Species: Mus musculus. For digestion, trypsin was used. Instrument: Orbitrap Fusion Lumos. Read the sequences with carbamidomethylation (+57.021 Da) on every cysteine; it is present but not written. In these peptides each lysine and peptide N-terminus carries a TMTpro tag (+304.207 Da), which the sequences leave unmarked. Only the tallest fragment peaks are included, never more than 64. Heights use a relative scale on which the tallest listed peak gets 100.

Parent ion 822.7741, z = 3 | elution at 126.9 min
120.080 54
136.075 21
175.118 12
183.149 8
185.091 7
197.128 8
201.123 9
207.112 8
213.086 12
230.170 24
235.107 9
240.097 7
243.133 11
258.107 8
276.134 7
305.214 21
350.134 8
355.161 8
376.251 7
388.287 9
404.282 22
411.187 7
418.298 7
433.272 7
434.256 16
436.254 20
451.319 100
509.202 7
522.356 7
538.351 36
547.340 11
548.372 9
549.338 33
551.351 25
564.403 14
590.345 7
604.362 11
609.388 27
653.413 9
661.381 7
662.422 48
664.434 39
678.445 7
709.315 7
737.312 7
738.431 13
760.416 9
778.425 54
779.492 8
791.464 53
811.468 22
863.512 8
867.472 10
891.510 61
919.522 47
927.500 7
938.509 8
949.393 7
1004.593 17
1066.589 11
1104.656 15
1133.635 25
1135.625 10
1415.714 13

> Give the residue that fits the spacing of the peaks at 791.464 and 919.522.
The difference is 128.058, which corresponds to glutamine (Q), residue mass 128.059.

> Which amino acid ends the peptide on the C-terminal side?
K = lysine.

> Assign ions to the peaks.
{"immonium F": 120.080, "internal-FS-CO": 207.112, "internal-FS": 235.107, "internal-EQ-H2O": 240.097, "internal-LE": 243.133, "internal-EQ": 258.107, "internal-QF": 276.134, "cleaved tag": 305.214, "internal-SFD": 350.134, "b1": 436.254, "y1": 451.319, "y2": 538.351, "b2": 549.338, "y3": 609.388, "b3": 662.422, "y4": 738.431, "b4": 791.464, "y5": 867.472, "b5": 919.522, "y6": 938.509, "b6": 1066.589, "b9": 1415.714}

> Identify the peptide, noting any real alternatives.
MLLEQFSFDIAEEASK
Match confidence: 99%

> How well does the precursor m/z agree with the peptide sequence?
The m/z calculates to 822.7742, so the error is -0.2 ppm.

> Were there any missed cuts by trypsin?
No.